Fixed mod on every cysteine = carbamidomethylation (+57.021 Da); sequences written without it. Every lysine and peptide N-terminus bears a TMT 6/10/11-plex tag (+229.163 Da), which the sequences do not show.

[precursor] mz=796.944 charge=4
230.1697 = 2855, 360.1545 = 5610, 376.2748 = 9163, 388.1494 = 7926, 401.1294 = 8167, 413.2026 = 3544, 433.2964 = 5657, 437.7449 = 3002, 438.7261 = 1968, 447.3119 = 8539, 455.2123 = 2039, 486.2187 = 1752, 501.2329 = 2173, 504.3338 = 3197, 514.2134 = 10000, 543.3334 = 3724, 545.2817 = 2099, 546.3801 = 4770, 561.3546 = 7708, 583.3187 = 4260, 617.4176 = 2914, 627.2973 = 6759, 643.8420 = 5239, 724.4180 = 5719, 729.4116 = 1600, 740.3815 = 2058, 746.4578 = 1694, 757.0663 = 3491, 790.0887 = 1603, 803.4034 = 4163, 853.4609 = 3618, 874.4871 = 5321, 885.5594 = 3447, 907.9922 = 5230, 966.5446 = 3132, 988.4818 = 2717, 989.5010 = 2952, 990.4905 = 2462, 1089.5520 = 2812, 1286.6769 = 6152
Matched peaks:
376.2748  y_1 +K
447.3119  y_2 +A
546.3801  y_3 +V
617.4176  y_4 +A
746.4578  y_5 +E
907.9922  b_15^2
757.0663  b_19^3
790.0887  b_20^3 +V
455.2123  internal PDLE
230.1697  cleaved tag
Ranked matches:
#1 NTDAVLVMHVPTHAVPDLEVAEAVAK (prob. 90%)
Modifications: only the fixed ones; Elemental formula: C136[13C]8H236N34[15N]2O42S; Monoisotopic mass: 3183.7368 Da; Intensity explained: 25%; Cleavages seen: 8 of 25; Precursor neutral mass: 3183.747 Da

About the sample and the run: The sample analysed here came from Oceanidesulfovibrio marinus. Sample conditions: run type: fraction series; strain: CS1; material: cells. Enzyme: trypsin. Spectra from Q Exactive Plus, fragmentation method HCD.